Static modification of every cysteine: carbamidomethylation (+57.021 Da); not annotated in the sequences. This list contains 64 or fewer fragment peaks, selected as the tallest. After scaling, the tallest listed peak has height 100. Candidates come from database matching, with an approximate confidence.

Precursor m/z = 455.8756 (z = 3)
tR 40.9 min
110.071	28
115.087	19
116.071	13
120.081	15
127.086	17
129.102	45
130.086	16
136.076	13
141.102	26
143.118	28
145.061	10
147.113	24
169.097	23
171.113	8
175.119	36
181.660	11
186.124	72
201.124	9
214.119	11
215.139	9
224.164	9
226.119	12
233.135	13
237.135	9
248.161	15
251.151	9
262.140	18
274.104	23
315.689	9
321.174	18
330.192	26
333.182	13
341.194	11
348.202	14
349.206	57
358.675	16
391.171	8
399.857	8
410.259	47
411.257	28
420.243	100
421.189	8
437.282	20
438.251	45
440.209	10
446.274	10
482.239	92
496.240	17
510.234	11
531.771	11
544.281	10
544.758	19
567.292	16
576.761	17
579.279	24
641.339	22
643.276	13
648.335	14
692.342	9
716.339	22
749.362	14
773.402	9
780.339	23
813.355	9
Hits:
1. NVSGEVHM[Oxidation]YADK [secure]
Calculated monoisotopic mass: 1364.6031 Da | Intensity explained: 30% | Cleavages seen: 8 of 11 | Source protein: UvrABC system protein B (uvrB, P9WFC7) | Neutral mass: 1364.605 Da
Fragment ions:
- 110.071: imm(H)
- 129.102: y1-18
- 130.086: y1-17
- 136.076: imm(Y)
- 147.113: y1
- 186.124: a2
- 214.119: b2
- 262.140: y2
- 274.104: internal SGE
- 333.182: y3
- 440.209: y7^2
- 496.240: y4
- 544.758: y10-64^2
- 576.761: y10^2
- 579.279: y5-64
- 643.276: y5
- 716.339: y6-64
- 780.339: y6

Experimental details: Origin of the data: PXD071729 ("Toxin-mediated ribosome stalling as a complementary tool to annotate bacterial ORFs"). Sample: Mycobacterium tuberculosis H37Rv. The digest was prepared with trypsin. The mass spectrometer used for acquisition was Orbitrap Eclipse.